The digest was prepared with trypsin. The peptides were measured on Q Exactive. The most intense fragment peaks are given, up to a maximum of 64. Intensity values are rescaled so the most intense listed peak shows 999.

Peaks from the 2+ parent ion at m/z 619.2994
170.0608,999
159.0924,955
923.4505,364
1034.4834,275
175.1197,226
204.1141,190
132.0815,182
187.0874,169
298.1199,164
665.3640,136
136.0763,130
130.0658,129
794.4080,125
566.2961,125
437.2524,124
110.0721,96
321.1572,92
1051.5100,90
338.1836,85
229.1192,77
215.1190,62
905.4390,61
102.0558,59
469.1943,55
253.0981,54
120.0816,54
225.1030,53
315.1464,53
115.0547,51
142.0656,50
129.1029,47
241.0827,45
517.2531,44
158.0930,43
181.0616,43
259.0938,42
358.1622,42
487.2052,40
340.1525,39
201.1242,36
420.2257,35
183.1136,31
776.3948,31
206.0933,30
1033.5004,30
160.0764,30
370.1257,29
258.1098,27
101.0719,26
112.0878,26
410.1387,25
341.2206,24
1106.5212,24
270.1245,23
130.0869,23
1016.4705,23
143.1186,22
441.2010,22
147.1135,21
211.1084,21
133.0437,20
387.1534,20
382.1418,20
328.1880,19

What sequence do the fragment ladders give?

The neutral mass of the precursor (m/z 619.2994, 2+) is 1236.584 Da.

With water plus a proton (19.018) as the starting point, the y ladder from the C-terminus reads:
y1 175.1197: +156.1019 = R
y2 338.1836: +163.0639 = Y
y3 437.2524: +99.0688 = V
y4 566.2961: +129.0437 = E
y5 665.3640: +99.0679 = V
y6 794.4080: +129.0440 = E
y7 923.4505: +129.0425 = E
y8 1051.5100: +128.0595 = Q
MH+ - last y ion: 186.08 = W

This spectrum was matched to WQEEVEVYR, which has a computed mass of 1236.578 Da.

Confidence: near certain, 99%
Fragment annotation:
m/z 101.0719: Q immonium
m/z 102.0558: E immonium
m/z 112.0878: R-NH3 immonium
m/z 136.0763: Y immonium
m/z 158.0930: y1-NH3
m/z 159.0924: W immonium
m/z 175.1197: y1
m/z 201.1242: internal EV-CO
m/z 211.1084: internal EV-H2O
m/z 229.1192: internal EV
m/z 241.0827: internal EE-H2O
m/z 258.1098: internal QE
m/z 259.0938: internal EE
m/z 298.1199: b2-NH3
m/z 315.1464: b2
m/z 321.1572: y2-NH3
m/z 328.1880: internal VEV
m/z 338.1836: y2
m/z 340.1525: internal EEV-H2O
m/z 358.1622: internal EEV
m/z 387.1534: internal QEE
m/z 420.2257: y3-NH3
m/z 437.2524: y3
m/z 487.2052: internal EEVE
m/z 517.2531: y8-H2O^2
m/z 566.2961: y4
m/z 665.3640: y5
m/z 776.3948: y6-H2O
m/z 794.4080: y6
m/z 905.4390: y7-H2O
m/z 923.4505: y7
m/z 1033.5004: y8-H2O
m/z 1034.4834: y8-NH3
m/z 1051.5100: y8